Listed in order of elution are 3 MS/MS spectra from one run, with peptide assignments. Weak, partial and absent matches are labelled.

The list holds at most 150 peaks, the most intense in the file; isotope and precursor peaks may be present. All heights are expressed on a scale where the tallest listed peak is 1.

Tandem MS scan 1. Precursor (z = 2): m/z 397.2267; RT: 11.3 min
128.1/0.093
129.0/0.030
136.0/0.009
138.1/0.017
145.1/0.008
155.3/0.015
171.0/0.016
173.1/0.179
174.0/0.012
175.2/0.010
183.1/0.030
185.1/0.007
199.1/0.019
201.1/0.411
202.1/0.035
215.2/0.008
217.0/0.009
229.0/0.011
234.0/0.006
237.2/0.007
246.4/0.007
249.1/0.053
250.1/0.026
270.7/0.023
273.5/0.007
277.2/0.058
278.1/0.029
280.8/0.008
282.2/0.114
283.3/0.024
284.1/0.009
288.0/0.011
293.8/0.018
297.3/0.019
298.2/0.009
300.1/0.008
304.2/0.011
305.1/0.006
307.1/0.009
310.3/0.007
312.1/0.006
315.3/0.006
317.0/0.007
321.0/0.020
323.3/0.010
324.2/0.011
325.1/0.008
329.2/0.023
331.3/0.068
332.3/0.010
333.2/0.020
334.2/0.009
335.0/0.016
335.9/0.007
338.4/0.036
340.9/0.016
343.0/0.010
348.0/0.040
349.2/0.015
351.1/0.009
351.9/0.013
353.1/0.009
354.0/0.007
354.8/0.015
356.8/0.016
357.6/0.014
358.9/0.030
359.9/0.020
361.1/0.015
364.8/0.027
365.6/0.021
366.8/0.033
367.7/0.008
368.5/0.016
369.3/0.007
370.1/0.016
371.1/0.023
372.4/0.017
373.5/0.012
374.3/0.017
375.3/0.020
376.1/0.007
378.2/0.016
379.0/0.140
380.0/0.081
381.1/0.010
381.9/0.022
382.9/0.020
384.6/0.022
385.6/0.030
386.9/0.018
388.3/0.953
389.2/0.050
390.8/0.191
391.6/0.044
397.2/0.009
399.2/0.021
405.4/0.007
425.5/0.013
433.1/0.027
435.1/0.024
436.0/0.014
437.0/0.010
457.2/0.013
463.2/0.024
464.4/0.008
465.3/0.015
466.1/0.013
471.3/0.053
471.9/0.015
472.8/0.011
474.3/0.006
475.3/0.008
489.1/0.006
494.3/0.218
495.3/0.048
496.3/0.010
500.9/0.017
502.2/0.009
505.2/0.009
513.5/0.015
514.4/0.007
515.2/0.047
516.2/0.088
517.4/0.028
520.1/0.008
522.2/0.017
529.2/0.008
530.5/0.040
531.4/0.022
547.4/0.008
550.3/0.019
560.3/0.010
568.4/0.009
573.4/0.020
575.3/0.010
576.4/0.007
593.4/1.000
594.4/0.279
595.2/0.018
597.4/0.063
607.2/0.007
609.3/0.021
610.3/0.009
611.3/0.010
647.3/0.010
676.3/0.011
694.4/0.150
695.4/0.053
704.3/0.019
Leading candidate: VTVYPSK (85%)
Matched peaks: 173.1: a(2)+ | 183.1: b(2)-H2O+ | 201.1: b(2)+ | 282.2: b(3)-H2O+ | 331.3: y(3)+ | 388.3: parent-H2O++ | 463.2: b(4)+ | 494.3: y(4)+ | 495.3: y(4)+ iso1 | 593.4: y(5)+ | 594.4: y(5)+ iso1 | 694.4: y(6)+ | 695.4: y(6)+ iso1

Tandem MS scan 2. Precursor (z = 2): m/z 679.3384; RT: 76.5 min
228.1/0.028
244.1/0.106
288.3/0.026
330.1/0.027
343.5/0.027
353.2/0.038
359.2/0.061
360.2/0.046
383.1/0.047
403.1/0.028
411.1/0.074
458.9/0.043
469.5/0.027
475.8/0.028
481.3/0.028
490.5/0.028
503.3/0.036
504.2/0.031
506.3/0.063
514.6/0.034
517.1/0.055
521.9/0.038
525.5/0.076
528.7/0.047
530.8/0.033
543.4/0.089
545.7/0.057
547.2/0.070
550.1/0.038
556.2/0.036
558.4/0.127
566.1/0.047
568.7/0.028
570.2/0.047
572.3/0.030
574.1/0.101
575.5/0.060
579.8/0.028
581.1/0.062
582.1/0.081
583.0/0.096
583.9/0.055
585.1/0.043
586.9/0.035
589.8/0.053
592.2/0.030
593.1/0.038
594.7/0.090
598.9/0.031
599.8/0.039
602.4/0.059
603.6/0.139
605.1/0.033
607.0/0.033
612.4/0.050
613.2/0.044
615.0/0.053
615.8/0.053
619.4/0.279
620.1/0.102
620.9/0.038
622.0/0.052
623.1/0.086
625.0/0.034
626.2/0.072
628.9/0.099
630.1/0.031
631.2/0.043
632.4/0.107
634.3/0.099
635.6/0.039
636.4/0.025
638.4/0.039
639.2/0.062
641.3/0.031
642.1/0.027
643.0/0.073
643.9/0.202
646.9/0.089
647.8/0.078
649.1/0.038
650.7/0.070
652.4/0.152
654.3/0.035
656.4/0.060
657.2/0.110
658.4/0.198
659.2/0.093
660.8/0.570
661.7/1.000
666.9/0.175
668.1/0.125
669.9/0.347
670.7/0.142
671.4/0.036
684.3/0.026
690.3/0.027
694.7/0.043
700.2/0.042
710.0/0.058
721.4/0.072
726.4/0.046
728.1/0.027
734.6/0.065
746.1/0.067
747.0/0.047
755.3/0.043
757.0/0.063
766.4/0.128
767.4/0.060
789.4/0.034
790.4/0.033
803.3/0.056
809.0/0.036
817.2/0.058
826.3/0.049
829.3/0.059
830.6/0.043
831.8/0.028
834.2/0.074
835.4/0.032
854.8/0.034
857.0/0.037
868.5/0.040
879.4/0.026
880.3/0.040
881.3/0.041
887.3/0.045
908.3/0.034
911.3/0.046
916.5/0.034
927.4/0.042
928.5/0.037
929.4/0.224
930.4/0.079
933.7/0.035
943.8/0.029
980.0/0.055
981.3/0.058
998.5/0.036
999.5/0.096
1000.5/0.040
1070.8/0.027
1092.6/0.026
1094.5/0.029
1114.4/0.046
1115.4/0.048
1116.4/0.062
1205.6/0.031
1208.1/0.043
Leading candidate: ELGEYFLFDPK (98%)
Matched peaks: 244.1: y(2)+ | 359.2: y(3)+ | 506.3: y(4)+ | 558.4: y(9)++ | 592.2: b(5)+ | 602.4: y(5)-NH3+ | 619.4: y(5)+ | 669.9: parent-H2O++ | 766.4: y(6)+ | 767.4: y(6)+ iso1 | 929.4: y(7)+ | 930.4: y(7)+ iso1 | 999.5: b(8)+ | 1000.5: b(8)+ iso1 | 1114.4: b(9)+

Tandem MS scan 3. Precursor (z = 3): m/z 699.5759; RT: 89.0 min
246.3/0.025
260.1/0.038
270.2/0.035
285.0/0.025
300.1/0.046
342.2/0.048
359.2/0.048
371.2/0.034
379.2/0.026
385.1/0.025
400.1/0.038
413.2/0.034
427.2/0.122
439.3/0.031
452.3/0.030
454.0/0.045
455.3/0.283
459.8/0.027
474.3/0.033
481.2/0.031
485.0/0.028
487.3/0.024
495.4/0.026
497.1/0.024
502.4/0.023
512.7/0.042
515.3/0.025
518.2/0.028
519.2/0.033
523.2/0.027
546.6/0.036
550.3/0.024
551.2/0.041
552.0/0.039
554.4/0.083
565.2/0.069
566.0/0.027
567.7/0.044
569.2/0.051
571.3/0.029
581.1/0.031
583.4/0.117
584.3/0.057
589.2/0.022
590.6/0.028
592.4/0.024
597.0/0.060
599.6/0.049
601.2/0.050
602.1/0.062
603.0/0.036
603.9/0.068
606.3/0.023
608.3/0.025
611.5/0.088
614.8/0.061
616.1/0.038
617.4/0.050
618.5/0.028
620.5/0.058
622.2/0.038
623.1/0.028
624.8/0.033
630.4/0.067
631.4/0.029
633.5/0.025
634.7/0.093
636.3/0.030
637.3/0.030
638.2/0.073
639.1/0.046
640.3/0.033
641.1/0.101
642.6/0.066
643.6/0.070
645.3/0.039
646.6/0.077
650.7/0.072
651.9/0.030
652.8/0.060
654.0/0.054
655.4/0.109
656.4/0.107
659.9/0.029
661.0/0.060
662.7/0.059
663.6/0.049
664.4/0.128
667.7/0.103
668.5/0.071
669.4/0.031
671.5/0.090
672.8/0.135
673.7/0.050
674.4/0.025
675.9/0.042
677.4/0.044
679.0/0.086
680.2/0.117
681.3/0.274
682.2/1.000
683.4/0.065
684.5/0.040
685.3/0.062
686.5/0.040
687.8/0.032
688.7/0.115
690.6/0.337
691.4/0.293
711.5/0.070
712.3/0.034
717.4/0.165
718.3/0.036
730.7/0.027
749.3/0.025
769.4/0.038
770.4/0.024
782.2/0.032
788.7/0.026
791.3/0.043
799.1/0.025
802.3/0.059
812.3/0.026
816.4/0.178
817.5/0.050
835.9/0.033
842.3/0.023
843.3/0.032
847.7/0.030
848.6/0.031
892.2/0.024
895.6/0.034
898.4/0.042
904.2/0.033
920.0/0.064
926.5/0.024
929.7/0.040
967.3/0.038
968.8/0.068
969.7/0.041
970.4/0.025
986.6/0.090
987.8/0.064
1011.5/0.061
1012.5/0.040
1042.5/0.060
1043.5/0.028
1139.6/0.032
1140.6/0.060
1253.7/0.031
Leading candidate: no confident match

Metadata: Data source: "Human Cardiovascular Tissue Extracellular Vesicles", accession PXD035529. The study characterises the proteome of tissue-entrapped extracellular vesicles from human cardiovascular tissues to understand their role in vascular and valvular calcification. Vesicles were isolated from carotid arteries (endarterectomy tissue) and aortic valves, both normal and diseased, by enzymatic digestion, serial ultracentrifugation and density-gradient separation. Recorded for this sample: organism: Homo sapiens; material: carotid artery tissue extracellular vesicles. Digestion protease: trypsin. MS2 spectra: CID, acquired on Orbitrap Fusion Lumos. MS2 resolution: low (0.5 m/z tolerance).